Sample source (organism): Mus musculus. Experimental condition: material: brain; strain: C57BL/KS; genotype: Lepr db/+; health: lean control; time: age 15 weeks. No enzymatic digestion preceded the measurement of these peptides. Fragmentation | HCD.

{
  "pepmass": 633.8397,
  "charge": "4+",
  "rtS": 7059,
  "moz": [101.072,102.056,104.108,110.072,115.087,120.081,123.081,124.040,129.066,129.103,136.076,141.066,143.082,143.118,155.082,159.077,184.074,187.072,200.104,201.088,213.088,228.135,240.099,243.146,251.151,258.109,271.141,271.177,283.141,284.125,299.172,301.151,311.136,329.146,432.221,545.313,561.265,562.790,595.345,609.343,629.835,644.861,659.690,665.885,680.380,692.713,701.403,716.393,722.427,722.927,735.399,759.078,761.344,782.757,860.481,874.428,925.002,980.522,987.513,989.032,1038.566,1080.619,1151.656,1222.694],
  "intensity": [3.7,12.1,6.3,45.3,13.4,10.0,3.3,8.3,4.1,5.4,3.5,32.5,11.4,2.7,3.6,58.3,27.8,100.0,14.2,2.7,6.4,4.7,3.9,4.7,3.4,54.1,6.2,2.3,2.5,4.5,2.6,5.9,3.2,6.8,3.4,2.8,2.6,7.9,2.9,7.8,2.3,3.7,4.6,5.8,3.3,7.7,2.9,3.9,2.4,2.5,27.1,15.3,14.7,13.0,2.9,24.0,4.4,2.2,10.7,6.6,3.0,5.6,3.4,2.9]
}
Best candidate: GEAAGAVQELARALAHLLEAERQE (confidence 99%)
Molecular formula: C107H178N34O37
Intensity explained: 75%
Protein match: ProSAAS (Pcsk1n, Q9QXV0)
Location: 66-89
Organism: Mus musculus
Residues whose order the peaks leave open: G1-E2, L10-A15, E19-A20, R22-E24
Fragment matches: 101.072 Imm-Q | 102.056 Imm-E | 110.072 Imm-H | 115.087 int(AA-CO) | 129.066 int(AG) | 143.082 int(AA) | 159.077 a2 | 187.072 b2 | 200.104 int(AAG) | 201.088 int(EA) | 228.135 int(VQ) | 240.099 b3-H2O | 251.151 int(HL) | 258.109 b3 | 271.141 int(AAGA) | 299.172 int(AVQ) | 301.151 a4 | 311.136 b4-H2O | 329.146 b4 | 432.221 y3 | 561.265 y4 | 562.790 y9++ | 659.690 y17+++ | 692.713 y18+++ | 716.393 y19+++ | 735.399 y20+++ | 759.078 y21+++ | 761.344 y6 | 782.757 y22+++ | 860.481 y15++ | 874.428 y7 | 925.002 y16++ | 980.522 y17-NH3++ | 987.513 y8 | 989.032 y17++ | 1038.566 y18++